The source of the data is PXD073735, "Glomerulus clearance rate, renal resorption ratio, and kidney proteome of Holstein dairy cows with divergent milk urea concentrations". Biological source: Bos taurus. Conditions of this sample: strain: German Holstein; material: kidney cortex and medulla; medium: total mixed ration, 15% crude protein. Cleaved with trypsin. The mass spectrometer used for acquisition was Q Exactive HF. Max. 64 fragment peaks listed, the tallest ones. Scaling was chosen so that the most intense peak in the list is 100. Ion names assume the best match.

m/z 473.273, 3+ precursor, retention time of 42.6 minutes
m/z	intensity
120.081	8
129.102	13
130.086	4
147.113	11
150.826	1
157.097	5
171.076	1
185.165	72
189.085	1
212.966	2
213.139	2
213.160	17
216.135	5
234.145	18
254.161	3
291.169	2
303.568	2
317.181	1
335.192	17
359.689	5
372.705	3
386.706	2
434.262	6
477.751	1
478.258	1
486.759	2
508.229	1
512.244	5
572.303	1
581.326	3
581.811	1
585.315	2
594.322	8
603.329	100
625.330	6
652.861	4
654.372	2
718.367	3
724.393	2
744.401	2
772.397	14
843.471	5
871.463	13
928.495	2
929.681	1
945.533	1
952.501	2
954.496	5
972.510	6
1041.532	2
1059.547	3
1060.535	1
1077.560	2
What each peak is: 147.113 = y1, 234.145 = y2, 335.192 = y3, 434.262 = y4, 581.326 = y5, 291.169 = y5 2+, 952.501 = y8, 603.329 = y10 2+, 652.861 = y11 2+, 213.160 = b2, 724.393 = b6, 129.102 = y1-H2O, 130.086 = y1-NH3, 216.135 = y2-H2O, 317.181 = y3-H2O, 594.322 = y10-H2O 2+, 185.165 = a2, 254.161 = int(PR), 512.244 = int(PREE), 625.330 = int(PREEL), 772.397 = int(PREELF), 120.081 = Imm-F
Best candidate: LVPREELFVTSK
ID confidence: 99%
Mods: none
Chemical formula: C65H108N16O19
Theoretical neutral mass: 1416.7977 Da
Explained intensity: 80%
Protein's organism: Bos taurus
Measured neutral mass: 1416.797 Da
Stretches of unproven order: P3-R4